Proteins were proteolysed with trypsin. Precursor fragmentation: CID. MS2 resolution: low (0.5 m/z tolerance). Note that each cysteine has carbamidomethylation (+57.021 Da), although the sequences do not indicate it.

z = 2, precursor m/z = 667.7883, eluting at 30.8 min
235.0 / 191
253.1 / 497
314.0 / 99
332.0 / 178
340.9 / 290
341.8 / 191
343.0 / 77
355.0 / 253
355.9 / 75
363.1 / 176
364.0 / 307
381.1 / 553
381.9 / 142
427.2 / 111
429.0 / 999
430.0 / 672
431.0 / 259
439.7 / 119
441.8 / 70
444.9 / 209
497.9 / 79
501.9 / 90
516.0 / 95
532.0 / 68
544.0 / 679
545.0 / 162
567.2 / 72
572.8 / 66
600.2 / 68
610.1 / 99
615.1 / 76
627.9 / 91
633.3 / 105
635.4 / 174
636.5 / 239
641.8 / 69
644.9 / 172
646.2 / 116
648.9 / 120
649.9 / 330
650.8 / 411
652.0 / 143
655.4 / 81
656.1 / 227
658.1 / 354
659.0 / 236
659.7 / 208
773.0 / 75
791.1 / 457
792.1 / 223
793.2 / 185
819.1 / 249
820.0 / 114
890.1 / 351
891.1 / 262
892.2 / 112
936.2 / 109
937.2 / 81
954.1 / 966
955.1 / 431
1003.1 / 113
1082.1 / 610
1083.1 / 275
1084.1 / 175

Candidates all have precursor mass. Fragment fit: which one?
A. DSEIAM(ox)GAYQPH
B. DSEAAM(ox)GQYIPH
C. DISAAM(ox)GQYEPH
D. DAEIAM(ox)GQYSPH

DSEIAM(ox)GAYQPH, listed as A.

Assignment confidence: 0.99
What each peak is:
m/z 954.1: b(9)
m/z 544.0: y(4)
m/z 1082.1: b(10)
m/z 381.1: y(3)
m/z 253.1: y(2)
m/z 791.1: b(8)
m/z 955.1: b(9) isotope
m/z 890.1: y(8)
m/z 1083.1: b(10) isotope
m/z 819.1: y(7)
m/z 792.1: b(8) isotope
m/z 444.9: b(4)
m/z 332.0: b(3)
m/z 644.9: b(6)-H2O
m/z 545.0: y(4) isotope
m/z 381.9: y(3) isotope
m/z 820.0: y(7) isotope
m/z 1003.1: y(9)
m/z 936.2: b(9)-H2O
m/z 610.1: y(11)(2+)
m/z 516.0: b(5)
m/z 937.2: b(9)-H2O isotope
m/z 497.9: b(5)-H2O
m/z 615.1: y(5)
m/z 773.0: b(8)-H2O